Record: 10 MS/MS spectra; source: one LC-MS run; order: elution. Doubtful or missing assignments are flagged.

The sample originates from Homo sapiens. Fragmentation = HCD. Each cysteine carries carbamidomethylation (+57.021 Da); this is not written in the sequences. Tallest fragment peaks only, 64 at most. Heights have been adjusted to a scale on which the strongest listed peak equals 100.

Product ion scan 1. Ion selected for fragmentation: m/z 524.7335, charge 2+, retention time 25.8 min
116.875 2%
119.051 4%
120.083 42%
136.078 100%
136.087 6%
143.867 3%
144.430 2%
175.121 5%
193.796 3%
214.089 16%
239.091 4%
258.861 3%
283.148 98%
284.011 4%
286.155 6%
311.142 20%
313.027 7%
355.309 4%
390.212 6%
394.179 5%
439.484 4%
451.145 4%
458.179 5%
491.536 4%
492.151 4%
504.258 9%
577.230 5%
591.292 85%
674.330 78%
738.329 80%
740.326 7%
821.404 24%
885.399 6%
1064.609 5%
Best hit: YFM(+15.99)SNSQR - 99%
Calculated mass: 1047.4444 Da
Matched peaks: 175.121 -> y1 +R; 390.212 -> y3 +SQ; 504.258 -> y4 +N; 591.292 -> y5 +S; 738.329 -> y6 +M(+15.99); 885.399 -> y7 +F; 311.142 -> b2 +YF; 458.179 -> b3 +M(+15.99); 286.155 -> y2-17; 674.330 -> y6-64; 821.404 -> y7-64; 394.179 -> b3-64; 283.148 -> a2; 120.083 -> imm F; 136.078 -> imm Y

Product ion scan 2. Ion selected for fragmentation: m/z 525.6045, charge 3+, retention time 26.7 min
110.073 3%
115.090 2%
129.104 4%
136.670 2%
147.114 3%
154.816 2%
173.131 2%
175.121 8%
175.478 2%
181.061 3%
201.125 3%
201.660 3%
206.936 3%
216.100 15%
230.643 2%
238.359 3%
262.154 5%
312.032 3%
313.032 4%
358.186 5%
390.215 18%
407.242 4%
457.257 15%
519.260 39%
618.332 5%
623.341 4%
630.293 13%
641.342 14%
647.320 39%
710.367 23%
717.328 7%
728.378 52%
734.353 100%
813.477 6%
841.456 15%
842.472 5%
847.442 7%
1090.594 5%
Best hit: (+43.01)-VSKVPSSISQEQSR - 90%
Calculated mass: 1573.8060 Da
Protein match: CD209 antigen (CD209, Q9NNX6)
Matched peaks: 175.121 -> y1 +R; 262.154 -> y2 +S; 390.215 -> y3 +Q; 519.260 -> y4 +E; 647.320 -> y5 +Q; 734.353 -> y6 +S; 847.442 -> y7 +I; 630.293 -> y5-17; 717.328 -> y6-17; 115.090 -> a1; 173.131 -> int(SI-28); 201.125 -> int(SI); 216.100 -> int(SQ)

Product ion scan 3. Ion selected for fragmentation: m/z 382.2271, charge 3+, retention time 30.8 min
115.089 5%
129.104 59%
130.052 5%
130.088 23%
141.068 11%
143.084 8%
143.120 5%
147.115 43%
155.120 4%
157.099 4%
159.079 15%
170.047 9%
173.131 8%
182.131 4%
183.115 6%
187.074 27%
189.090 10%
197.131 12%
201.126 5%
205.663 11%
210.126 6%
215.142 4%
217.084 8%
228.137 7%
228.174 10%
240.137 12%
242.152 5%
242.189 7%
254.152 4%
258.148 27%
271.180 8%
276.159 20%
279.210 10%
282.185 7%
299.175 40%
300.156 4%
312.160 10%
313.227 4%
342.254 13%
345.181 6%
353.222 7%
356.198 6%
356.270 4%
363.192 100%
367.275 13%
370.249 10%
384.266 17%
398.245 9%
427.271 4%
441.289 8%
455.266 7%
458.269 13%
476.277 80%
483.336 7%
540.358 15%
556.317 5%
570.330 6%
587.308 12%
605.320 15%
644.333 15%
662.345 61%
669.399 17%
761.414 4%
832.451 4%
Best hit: LKAAVGELSEK - 99%
Calculated mass: 1143.6499 Da
Matched peaks: 147.115 -> y1 +K; 276.159 -> y2 +E; 363.192 -> y3 +S; 476.277 -> y4 +L; 605.320 -> y5 +E; 662.345 -> y6 +G; 761.414 -> y7 +V; 832.451 -> y8 +A; 242.189 -> b2 +LK; 313.227 -> b3 +A; 384.266 -> b4 +A; 483.336 -> b5 +V; 540.358 -> b6 +G; 669.399 -> b7 +E; 129.104 -> y1-18; 130.088 -> y1-17; 258.148 -> y2-18; 345.181 -> y3-18; 458.269 -> y4-18; 587.308 -> y5-18; 644.333 -> y6-18; 356.270 -> a4; 115.089 -> int(AA-28); 143.084 -> int(AA); 157.099 -> int(VG); 159.079 -> int(GE-28); 173.131 -> int(LS-28); 183.115 -> int(LS-18); 187.074 -> int(GE); 189.090 -> int(SE-28); 201.126 -> int(LS); 217.084 -> int(SE); 228.137 -> int(AVG); 242.152 -> int(AAV); 271.180 -> int(KAA); 299.175 -> int(AAVG); 300.156 -> int(GEL); 370.249 -> int(KAAV)

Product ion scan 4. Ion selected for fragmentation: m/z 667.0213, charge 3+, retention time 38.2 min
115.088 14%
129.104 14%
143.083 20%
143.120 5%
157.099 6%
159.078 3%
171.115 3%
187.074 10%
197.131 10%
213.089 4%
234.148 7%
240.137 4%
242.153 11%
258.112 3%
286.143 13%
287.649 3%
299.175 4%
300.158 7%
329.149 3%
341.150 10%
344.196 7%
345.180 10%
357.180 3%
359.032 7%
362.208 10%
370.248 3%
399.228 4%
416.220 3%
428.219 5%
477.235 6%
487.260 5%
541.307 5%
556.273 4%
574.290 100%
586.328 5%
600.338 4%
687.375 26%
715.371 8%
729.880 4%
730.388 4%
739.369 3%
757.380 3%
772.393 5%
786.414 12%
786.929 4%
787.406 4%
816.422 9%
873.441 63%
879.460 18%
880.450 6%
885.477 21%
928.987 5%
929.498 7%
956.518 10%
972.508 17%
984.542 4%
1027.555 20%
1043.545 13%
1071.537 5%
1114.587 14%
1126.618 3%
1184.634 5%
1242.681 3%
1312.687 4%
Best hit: (+43.01)-QELTQ(+0.98)LKAAVGELPDQSK - 65%; alternatively (+43.01)-Q(+0.98)ELTQLKAAVGELPDQSK - 35%
Protein match: C-type lectin domain family 4 member M (CLEC4M, Q9H2X3)
Matched peaks (first sequence): 234.148 -> y2 +SK; 362.208 -> y3 +Q; 477.235 -> y4 +D; 574.290 -> y5 +P; 287.649 -> y5^2; 687.375 -> y6 +L; 816.422 -> y7 +E; 873.441 -> y8 +G; 972.508 -> y9 +V; 1043.545 -> y10 +A; 1114.587 -> y11 +A; 1242.681 -> y12 +K; 757.380 -> b6; 885.477 -> b7 +K; 956.518 -> b8 +A; 1027.555 -> b9 +A; 1126.618 -> b10 +V; 1312.687 -> b12 +GE; 129.104 -> y1-18; 344.196 -> y3-18; 345.180 -> y3-17; 556.273 -> y5-18; 428.219 -> y8-18^2; 739.369 -> b6-18; 115.088 -> int(AA-28); 143.083 -> int(AA); 143.120 -> int(AV-28); 157.099 -> int(VG); 159.078 -> int(GE-28); 171.115 -> int(AV); 187.074 -> int(GE); 213.089 -> int(PD); 242.153 -> int(AAV); 286.143 -> int(VGE); 299.175 -> int(AAVG); 300.158 -> int(GEL); 341.150 -> int(PDQ); 357.180 -> int(AVGE); 370.248 -> int(KAAV); 399.228 -> int(VGEL)

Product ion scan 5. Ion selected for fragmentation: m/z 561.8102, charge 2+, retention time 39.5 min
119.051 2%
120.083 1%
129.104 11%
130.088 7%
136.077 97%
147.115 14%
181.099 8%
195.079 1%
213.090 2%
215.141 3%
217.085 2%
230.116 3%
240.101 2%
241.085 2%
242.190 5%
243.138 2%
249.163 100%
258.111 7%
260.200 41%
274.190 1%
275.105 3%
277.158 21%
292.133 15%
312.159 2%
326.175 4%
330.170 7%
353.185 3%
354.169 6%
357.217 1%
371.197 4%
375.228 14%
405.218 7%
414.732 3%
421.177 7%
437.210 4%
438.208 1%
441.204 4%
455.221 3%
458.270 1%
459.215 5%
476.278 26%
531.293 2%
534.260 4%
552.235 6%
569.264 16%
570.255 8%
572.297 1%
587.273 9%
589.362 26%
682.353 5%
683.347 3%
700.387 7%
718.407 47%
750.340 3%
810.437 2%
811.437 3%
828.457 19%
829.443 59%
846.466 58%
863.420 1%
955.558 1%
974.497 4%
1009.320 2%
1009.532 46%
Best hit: IYQELTDLK - 99%
Calculated mass: 1121.5968 Da
Protein match: C-type lectin domain family 4 member M (CLEC4M, Q9H2X3)
Matched peaks: 147.115 -> y1 +K; 260.200 -> y2 +L; 375.228 -> y3 +D; 476.278 -> y4 +T; 589.362 -> y5 +L; 718.407 -> y6 +E; 846.466 -> y7 +Q; 1009.532 -> y8 +Y; 277.158 -> b2 +IY; 405.218 -> b3 +Q; 534.260 -> b4 +E; 863.420 -> b7 +LTD; 129.104 -> y1-18; 130.088 -> y1-17; 242.190 -> y2-18; 357.217 -> y3-18; 458.270 -> y4-18; 828.457 -> y7-18; 829.443 -> y7-17; 414.732 -> y7-18^2; 249.163 -> a2; 215.141 -> int(LT); 217.085 -> int(TD); 230.116 -> int(QE-28); 240.101 -> int(QE-18); 243.138 -> int(EL); 258.111 -> int(QE); 292.133 -> int(YQ); 312.159 -> int(LTD-18); 330.170 -> int(LTD); 353.185 -> int(QEL-18); 371.197 -> int(QEL); 421.177 -> int(YQE); 459.215 -> int(ELTD); 136.077 -> imm Y

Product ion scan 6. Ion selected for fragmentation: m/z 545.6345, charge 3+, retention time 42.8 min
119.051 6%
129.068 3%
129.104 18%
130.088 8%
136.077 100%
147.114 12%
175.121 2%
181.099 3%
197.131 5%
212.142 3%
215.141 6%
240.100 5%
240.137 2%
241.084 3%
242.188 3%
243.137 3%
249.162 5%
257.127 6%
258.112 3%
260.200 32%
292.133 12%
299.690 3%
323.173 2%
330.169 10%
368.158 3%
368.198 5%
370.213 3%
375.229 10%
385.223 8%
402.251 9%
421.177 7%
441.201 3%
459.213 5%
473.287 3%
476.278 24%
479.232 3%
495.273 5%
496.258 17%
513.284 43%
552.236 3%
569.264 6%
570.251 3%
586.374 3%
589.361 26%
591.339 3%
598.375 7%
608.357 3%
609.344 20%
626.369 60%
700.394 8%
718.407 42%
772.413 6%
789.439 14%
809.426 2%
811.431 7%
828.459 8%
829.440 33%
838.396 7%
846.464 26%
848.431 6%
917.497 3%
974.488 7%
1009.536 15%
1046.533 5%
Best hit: KQQQIYQELTDLK - 99%
Calculated mass: 1633.8675 Da
Protein match: C-type lectin domain family 4 member M (CLEC4M, Q9H2X3)
Matched peaks: 147.114 -> y1 +K; 260.200 -> y2 +L; 375.229 -> y3 +D; 476.278 -> y4 +T; 589.361 -> y5 +L; 718.407 -> y6 +E; 846.464 -> y7 +Q; 1009.536 -> y8 +Y; 385.223 -> b3 +KQQ; 513.284 -> b4 +Q; 626.369 -> b5 +I; 789.439 -> b6 +Y; 917.497 -> b7 +Q; 1046.533 -> b8 +E; 129.104 -> y1-18; 130.088 -> y1-17; 242.188 -> y2-18; 700.394 -> y6-18; 828.459 -> y7-18; 829.440 -> y7-17; 240.137 -> b2-17; 368.198 -> b3-17; 495.273 -> b4-18; 496.258 -> b4-17; 608.357 -> b5-18; 609.344 -> b5-17; 772.413 -> b6-17; 598.375 -> a5; 197.131 -> int(LT-18); 215.141 -> int(LT); 240.100 -> int(QE-18); 243.137 -> int(EL); 257.127 -> int(QQ); 258.112 -> int(QE); 292.133 -> int(YQ); 330.169 -> int(LTD); 370.213 -> int(QQI); 421.177 -> int(YQE); 459.213 -> int(ELTD); 136.077 -> imm Y

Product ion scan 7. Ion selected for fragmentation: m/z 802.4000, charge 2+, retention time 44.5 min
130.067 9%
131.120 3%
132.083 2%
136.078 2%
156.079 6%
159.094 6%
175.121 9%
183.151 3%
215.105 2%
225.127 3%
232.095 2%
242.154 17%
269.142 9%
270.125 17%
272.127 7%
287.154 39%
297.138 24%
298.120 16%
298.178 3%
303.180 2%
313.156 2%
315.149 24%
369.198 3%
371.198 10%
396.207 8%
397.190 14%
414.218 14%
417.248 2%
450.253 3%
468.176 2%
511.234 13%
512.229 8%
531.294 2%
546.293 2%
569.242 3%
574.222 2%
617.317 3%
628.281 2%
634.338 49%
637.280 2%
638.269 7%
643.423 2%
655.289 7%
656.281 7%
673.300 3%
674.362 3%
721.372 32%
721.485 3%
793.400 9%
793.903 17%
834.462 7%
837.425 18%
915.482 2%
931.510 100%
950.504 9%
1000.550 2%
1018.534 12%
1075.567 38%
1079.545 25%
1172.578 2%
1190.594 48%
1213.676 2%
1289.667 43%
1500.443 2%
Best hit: QWVDGSPLSPSFQR - 99%
Calculated mass: 1602.7791 Da
Protein match: C-type lectin domain family 4 member M (CLEC4M, Q9H2X3)
Matched peaks: 175.121 -> y1 +R; 303.180 -> y2 +Q; 450.253 -> y3 +F; 634.338 -> y5 +PS; 721.372 -> y6 +S; 834.462 -> y7 +L; 931.510 -> y8 +P; 1075.567 -> y10 +GS; 1190.594 -> y11 +D; 1289.667 -> y12 +V; 315.149 -> b2 +QW; 414.218 -> b3 +V; 673.300 -> b6 +DGS; 617.317 -> y5-17; 1172.578 -> y11-18; 297.138 -> b2-18; 298.120 -> b2-17; 396.207 -> b3-18; 397.190 -> b3-17; 511.234 -> b4-18; 569.242 -> b5-17; 655.289 -> b6-18; 656.281 -> b6-17; 287.154 -> a2; 793.400 -> parent-18^2; 215.105 -> int(VD); 272.127 -> int(VDG); 298.178 -> int(SPL); 159.094 -> imm W

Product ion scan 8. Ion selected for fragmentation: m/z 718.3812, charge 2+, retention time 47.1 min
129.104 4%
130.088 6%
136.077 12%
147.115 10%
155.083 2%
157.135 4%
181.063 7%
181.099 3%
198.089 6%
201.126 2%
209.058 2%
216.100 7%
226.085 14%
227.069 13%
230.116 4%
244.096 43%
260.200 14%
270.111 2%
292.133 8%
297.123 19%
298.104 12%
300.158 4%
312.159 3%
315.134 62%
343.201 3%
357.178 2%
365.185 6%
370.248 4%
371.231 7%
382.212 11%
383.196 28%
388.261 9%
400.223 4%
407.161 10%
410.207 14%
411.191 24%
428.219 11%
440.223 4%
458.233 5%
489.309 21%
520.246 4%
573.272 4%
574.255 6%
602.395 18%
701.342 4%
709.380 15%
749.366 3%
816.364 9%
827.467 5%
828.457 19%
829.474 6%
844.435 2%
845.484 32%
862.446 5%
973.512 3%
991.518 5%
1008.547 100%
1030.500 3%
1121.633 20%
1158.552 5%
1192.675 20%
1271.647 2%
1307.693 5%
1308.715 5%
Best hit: QDAIYQN(+0.98)LTQLK - 98%
Calculated mass: 1434.7355 Da
Matched peaks: 147.115 -> y1 +K; 260.200 -> y2 +L; 388.261 -> y3 +Q; 489.309 -> y4 +T; 602.395 -> y5 +L; 845.484 -> y7 +QN(+0.98); 1008.547 -> y8 +Y; 1121.633 -> y9 +I; 1192.675 -> y10 +A; 1307.693 -> y11 +D; 244.096 -> b2 +QD; 315.134 -> b3 +A; 428.219 -> b4 +I; 129.104 -> y1-18; 130.088 -> y1-17; 370.248 -> y3-18; 371.231 -> y3-17; 827.467 -> y7-18; 828.457 -> y7-17; 991.518 -> y8-17; 226.085 -> b2-18; 227.069 -> b2-17; 297.123 -> b3-18; 298.104 -> b3-17; 410.207 -> b4-18; 411.191 -> b4-17; 573.272 -> b5-18; 574.255 -> b5-17; 816.364 -> b7-18; 1030.500 -> b9-18; 1158.552 -> b10-18; 1271.647 -> b11-18; 216.100 -> a2; 400.223 -> a4; 709.380 -> parent-18^2; 230.116 -> int(TQ); 292.133 -> int(YQ); 300.158 -> int(DAI); 343.201 -> int(LTQ); 357.178 -> int(QN(+0.98)L); 407.161 -> int(YQN(+0.98)); 458.233 -> int(QN(+0.98)LT); 520.246 -> int(IYQN(+0.98)); 136.077 -> imm Y

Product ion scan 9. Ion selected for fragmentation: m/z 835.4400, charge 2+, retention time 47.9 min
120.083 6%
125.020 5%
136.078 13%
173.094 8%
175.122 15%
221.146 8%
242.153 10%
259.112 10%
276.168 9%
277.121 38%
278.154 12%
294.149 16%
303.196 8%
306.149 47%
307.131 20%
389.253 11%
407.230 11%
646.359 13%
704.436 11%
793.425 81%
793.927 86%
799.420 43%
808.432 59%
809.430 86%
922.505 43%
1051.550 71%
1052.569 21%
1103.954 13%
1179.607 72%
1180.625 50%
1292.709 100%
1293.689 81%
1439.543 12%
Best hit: KSKM(+15.99)QEIYQELTR - 99%
Calculated mass: 1668.8505 Da
Protein match: CD209 antigen (CD209, Q9NNX6)
Matched peaks: 175.122 -> y1 +R; 276.168 -> y2 +T; 389.253 -> y3 +L; 646.359 -> y5 +QE; 809.430 -> y6 +Y; 922.505 -> y7 +I; 1051.550 -> y8 +E; 1179.607 -> y9 +Q; 136.078 -> imm Y

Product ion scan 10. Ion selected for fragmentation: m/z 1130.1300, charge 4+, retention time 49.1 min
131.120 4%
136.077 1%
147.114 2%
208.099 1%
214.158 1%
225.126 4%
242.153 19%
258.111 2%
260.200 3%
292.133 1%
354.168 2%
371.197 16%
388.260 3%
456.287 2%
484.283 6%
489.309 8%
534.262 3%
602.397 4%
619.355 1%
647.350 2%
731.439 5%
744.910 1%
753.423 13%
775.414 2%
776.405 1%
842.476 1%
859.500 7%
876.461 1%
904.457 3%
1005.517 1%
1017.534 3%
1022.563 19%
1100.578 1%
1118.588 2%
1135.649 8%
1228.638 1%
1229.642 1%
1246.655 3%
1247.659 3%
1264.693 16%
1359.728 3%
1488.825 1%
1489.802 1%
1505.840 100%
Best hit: (+43.01)-KSKLQEIYQELTRLKAAVGELPEKSKLQEIYQELTELK - 60%
Matched peaks: 147.114 -> y1 +K; 260.200 -> y2 +L; 1022.563 -> b17^2; 842.476 -> y7-18; 1005.517 -> y8-18; 1118.588 -> y9-18; 1247.659 -> y10-18; 1489.802 -> y12-17; 744.910 -> y12-18^2; 1264.693 -> y22-17^2; 242.153 -> b4-17^2; 136.077 -> imm Y